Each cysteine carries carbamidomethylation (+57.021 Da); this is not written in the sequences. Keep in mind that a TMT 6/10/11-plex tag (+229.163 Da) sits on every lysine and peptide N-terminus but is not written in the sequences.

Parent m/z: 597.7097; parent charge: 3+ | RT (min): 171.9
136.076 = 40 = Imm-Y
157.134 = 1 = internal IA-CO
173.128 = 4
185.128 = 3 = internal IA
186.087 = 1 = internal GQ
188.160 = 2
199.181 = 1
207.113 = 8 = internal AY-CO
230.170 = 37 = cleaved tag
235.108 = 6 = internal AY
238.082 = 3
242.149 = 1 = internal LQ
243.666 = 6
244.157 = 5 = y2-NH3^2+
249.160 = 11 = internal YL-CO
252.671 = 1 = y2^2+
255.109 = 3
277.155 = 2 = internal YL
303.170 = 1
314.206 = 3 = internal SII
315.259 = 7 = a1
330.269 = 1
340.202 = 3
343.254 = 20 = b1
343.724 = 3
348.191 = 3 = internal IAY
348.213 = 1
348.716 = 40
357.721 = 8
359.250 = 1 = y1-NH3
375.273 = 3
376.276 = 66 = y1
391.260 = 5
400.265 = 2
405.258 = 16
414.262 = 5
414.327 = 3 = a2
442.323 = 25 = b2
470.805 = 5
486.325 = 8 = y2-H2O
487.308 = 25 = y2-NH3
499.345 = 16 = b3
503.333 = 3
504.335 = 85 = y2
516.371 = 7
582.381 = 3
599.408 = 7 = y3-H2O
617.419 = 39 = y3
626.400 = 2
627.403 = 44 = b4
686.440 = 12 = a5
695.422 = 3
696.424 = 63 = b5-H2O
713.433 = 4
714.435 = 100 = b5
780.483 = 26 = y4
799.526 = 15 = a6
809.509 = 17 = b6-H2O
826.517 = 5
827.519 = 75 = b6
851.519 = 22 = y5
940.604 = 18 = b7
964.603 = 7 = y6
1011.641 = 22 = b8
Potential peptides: {"LVGQSIIAYLQK": 0.99}
Mods: only the fixed ones | Elemental formula: C78[13C]8H145N17[15N]2O21 | Precursor mass error: +0.1 ppm | Intensity explained: 86% | Bond coverage: 11 of 11 | Protein match: Coatomer subunit alpha (COPA, P53621) | Location: 620-631 | Precursor neutral mass: 1790.107 Da

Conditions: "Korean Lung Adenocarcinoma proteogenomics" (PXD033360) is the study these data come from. The analysed material came from Homo sapiens. Sample conditions: material: lung tissue; clinical group: never-smoker lung adenocarcinoma without EGFR or ALK alteration; extract: tryptic peptides, high-pH reversed-phase fraction, global proteome; fraction: 8. The digest was prepared with trypsin. Fragmentation was carried out by HCD, with Q Exactive as the instrument.